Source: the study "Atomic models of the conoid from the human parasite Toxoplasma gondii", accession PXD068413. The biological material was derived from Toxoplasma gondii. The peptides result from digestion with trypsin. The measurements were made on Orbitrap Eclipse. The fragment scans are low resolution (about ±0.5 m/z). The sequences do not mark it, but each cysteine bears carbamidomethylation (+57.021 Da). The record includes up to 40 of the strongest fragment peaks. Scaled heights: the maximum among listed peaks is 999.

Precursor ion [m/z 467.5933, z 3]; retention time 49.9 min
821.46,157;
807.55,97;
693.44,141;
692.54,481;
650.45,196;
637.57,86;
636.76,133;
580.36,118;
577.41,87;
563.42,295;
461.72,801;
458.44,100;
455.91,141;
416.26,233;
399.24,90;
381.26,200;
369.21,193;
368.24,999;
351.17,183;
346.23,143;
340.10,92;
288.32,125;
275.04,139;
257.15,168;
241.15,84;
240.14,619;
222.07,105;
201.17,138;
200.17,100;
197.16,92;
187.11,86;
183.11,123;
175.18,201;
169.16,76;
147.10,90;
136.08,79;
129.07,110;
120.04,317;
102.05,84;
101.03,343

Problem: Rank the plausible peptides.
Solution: QLRPVDEFQLR (confidence 99%)

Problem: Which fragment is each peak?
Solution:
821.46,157 [?];
807.55,97 [y6];
693.44,141 [y5 iso1];
692.54,481 [y5];
650.45,196 [?];
637.57,86 [?];
636.76,133 [?];
580.36,118 [y9 2+];
577.41,87 [?];
563.42,295 [y4];
461.72,801 [p-H2O 3+];
458.44,100 [?];
455.91,141 [?];
416.26,233 [y3];
399.24,90 [?];
381.26,200 [b3-NH3];
369.21,193 [?];
368.24,999 [?];
351.17,183 [?];
346.23,143 [?];
340.10,92 [?];
288.32,125 [y2];
275.04,139 [?];
257.15,168 [?];
241.15,84 [?];
240.14,619 [?];
222.07,105 [?];
201.17,138 [?];
200.17,100 [?];
197.16,92 [?];
187.11,86 [?];
183.11,123 [?];
175.18,201 [y1];
169.16,76 [?];
147.10,90 [?];
136.08,79 [?];
129.07,110 [?];
120.04,317 [immonium F];
102.05,84 [?];
101.03,343 [a1]

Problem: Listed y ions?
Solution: y1, y2, y3, y4, y5, y6 and y9.

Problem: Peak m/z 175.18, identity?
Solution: m/z 175.18 is assigned as y1, that is, the last residue (R), charge 1+.